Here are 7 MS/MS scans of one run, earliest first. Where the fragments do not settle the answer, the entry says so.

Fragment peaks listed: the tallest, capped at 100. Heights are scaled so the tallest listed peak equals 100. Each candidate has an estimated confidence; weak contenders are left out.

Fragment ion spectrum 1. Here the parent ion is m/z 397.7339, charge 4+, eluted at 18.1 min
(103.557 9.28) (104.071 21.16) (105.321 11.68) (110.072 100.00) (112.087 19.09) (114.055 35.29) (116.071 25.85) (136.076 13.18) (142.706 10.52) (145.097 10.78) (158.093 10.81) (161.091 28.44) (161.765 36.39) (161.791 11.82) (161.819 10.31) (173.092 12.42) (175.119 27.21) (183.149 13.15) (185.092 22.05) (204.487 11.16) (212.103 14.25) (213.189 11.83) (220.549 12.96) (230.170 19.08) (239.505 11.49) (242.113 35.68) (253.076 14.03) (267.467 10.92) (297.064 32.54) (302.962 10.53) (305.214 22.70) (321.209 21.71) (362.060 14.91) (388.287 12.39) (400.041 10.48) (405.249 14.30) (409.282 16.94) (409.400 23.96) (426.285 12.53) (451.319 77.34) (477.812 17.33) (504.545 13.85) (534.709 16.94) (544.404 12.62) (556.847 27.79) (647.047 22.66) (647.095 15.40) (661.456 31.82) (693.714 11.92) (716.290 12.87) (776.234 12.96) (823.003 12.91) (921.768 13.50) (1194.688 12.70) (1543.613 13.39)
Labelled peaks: nothing assigned
Shortlist: no reliable match
Measured neutral mass: 1586.906 Da

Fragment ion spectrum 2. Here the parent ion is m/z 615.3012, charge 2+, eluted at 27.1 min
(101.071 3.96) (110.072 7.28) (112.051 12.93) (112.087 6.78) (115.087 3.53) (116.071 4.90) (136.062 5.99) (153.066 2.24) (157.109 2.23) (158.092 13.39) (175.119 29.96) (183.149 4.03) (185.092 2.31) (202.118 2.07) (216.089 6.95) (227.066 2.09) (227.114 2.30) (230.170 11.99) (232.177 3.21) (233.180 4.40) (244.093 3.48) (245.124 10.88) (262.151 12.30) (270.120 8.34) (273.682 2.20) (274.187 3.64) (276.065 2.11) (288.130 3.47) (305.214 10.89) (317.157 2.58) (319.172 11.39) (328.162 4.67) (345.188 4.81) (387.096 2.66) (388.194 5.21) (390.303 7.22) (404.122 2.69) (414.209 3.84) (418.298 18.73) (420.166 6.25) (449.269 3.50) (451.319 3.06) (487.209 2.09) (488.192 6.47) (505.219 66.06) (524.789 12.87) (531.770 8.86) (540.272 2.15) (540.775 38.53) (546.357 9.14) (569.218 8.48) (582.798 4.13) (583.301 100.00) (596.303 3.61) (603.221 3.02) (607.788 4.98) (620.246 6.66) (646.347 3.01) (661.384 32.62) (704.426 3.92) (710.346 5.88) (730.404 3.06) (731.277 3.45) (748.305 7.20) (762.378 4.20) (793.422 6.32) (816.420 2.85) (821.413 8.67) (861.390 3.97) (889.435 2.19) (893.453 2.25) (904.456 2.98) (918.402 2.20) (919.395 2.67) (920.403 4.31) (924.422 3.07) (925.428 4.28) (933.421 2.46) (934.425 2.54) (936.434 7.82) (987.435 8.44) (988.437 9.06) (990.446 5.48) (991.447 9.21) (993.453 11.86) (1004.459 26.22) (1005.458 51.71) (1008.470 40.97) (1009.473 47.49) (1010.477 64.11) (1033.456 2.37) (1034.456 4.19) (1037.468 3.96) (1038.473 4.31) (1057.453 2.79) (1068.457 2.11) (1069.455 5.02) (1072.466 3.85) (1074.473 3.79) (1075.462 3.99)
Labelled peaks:
101.071	immonium Q
112.087	immonium R-NH3
157.109	y1-H2O
158.092	y1-NH3
175.119	y1
245.124	y2-NH3
262.151	y2
305.214	intact tag
345.188	y3-CH4SO
390.303	a1
418.298	b1
505.219	y4-CH4SO
546.357	b2
569.218	y4
583.301	prec-CH4SO²⁺
620.246	y5-CH4SO
661.384	b3
748.305	y6-CH4SO
793.422	a4
821.413	b4
904.456	b5-CH4SO
1037.468	b6-H2O
1038.473	b6-H2O M+1
Shortlist:
  [TMTpro]-LQDC[Carbamidomethyl]M[Oxidation]SR (0.85)
Modified residues: a TMTpro tag on the N-terminus, carbamidomethylation on C4 and oxidation on M5
Formula: C42[13C]7H85N13[15N]2O17S2
Organism: Homo sapiens
Measured neutral mass: 1228.588 Da

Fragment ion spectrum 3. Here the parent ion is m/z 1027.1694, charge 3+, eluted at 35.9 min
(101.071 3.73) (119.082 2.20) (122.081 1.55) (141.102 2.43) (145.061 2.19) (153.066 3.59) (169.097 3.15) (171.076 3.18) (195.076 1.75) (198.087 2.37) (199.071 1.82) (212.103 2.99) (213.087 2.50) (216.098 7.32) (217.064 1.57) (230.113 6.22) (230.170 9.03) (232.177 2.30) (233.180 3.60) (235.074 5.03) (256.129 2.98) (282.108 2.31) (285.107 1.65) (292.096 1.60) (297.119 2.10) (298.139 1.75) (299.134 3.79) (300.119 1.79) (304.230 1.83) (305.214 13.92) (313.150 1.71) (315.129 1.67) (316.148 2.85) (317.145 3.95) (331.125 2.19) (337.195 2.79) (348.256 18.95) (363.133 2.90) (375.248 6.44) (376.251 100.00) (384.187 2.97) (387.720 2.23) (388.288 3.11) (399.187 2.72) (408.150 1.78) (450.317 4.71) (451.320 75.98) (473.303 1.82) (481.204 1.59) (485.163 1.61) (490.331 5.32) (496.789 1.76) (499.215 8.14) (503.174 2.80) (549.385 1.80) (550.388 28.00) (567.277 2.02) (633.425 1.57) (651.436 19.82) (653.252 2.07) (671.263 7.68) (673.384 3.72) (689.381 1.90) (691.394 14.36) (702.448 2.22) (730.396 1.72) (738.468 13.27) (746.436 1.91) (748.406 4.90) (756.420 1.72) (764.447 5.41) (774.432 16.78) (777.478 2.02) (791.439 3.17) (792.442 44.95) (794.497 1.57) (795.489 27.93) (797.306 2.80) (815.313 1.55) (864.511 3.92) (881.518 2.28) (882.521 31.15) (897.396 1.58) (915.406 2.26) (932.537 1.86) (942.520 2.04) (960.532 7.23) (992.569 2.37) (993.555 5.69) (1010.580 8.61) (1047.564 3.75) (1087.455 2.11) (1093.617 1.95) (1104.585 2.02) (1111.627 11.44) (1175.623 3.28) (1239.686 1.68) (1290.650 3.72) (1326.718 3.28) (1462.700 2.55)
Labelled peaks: nothing assigned
Shortlist: none found
Measured neutral mass: 3078.486 Da

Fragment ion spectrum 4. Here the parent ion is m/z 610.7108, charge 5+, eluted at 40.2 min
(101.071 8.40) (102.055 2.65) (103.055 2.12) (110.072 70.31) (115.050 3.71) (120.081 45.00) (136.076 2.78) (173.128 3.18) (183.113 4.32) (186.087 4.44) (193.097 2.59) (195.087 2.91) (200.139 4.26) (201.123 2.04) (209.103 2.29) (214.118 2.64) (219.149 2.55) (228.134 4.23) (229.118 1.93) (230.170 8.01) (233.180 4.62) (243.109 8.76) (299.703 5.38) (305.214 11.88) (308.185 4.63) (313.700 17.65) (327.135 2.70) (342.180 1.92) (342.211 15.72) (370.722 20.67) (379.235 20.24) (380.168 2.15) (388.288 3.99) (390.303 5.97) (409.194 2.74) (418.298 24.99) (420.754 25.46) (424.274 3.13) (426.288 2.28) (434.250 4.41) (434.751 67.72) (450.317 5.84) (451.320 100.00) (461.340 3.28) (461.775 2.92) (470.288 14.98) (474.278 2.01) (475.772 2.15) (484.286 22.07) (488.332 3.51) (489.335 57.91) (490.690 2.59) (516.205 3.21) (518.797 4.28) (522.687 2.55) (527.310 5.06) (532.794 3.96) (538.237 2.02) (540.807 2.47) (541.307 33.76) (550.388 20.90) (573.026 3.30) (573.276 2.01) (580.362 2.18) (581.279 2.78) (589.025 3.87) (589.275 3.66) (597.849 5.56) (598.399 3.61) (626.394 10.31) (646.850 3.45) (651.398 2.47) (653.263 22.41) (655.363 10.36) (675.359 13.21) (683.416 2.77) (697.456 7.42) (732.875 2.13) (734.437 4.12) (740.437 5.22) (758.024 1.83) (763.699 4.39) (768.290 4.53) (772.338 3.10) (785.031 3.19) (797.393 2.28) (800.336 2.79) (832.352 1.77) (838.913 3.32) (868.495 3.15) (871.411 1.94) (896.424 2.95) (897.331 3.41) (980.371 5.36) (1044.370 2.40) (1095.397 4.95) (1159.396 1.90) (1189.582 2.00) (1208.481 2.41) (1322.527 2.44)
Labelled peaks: nothing assigned
Shortlist: no reliable match
Measured neutral mass: 3048.518 Da

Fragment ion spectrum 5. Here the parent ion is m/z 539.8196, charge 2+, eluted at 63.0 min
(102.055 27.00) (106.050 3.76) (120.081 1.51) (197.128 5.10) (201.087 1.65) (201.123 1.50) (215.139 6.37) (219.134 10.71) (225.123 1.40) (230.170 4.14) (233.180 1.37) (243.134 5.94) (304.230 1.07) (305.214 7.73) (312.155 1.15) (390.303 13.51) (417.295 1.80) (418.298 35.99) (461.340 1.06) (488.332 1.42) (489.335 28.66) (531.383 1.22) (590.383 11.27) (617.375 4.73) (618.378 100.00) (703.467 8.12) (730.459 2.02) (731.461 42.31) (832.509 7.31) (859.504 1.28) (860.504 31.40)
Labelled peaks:
102.055	immonium E
106.050	y1
201.087	int AE
201.123	y2-H2O
215.139	int EL-CO
219.134	y2
225.123	int EL-H2O
243.134	int EL
305.214	intact tag
390.303	a1
418.298	b1
461.340	a2
489.335	b2
590.383	a3
618.378	b3
703.467	a4
731.461	b4
832.509	a5
860.504	b5
Shortlist:
  [TMTpro]-IAELEIS (0.75)
Measured neutral mass: 1077.625 Da

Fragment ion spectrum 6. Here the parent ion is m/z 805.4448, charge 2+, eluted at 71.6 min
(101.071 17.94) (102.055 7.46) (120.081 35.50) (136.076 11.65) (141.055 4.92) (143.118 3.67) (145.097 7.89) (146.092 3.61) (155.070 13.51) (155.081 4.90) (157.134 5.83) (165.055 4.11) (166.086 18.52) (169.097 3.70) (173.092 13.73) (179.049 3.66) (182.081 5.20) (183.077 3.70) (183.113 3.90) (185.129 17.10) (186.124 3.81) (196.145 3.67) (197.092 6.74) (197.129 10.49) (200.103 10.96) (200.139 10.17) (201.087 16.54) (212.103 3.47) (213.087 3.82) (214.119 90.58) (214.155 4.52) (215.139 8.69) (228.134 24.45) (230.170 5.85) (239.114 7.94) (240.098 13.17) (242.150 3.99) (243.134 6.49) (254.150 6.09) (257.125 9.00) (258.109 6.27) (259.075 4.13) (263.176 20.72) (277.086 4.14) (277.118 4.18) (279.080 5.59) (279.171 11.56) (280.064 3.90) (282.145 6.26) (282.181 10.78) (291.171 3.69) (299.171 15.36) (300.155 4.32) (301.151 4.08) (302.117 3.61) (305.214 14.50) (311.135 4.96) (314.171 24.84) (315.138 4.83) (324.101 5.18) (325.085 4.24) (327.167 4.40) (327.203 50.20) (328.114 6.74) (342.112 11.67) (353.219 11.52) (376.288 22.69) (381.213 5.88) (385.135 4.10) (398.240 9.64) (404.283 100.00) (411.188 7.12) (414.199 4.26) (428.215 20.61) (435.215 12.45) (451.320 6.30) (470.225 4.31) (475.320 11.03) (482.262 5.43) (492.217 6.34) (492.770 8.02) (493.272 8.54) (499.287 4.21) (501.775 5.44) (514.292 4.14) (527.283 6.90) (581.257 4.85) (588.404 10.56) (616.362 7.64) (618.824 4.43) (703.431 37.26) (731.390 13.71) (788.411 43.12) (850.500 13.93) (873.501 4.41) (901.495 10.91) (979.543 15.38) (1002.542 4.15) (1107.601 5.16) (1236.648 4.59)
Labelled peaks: nothing assigned
Shortlist: unidentified
Measured neutral mass: 1608.875 Da

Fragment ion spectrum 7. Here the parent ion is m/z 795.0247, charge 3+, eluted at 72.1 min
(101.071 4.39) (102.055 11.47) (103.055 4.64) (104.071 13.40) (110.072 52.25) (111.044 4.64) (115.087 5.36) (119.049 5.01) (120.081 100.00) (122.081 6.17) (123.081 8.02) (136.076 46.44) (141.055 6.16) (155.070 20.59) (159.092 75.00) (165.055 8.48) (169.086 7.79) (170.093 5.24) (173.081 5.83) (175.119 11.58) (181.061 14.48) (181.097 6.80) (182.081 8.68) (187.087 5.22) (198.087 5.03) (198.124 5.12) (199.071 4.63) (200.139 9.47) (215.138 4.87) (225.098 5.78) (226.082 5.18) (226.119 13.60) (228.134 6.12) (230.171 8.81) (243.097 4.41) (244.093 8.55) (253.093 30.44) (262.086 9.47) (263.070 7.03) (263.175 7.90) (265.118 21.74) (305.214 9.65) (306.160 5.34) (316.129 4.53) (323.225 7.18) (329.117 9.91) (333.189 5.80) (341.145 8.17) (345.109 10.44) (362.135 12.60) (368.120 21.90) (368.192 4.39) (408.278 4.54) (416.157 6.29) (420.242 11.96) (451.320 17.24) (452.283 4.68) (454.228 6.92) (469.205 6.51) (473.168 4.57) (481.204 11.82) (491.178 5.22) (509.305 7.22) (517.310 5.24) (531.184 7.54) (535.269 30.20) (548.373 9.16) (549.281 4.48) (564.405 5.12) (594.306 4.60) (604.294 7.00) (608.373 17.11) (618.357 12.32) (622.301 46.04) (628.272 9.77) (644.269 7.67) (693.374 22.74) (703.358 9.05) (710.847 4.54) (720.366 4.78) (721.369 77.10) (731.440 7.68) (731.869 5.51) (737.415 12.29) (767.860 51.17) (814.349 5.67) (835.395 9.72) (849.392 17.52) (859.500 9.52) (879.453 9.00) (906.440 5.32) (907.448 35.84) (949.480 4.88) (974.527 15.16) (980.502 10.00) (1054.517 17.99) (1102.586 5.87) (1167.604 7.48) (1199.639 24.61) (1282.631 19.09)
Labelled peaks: nothing assigned
Shortlist: no peptide assigned
Measured neutral mass: 2382.052 Da

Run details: The specimen is from Homo sapiens. Sample details: strain: PC3; fraction: 5. Digestion was done with trypsin. MS instrument: Q Exactive | fragmentation: HCD.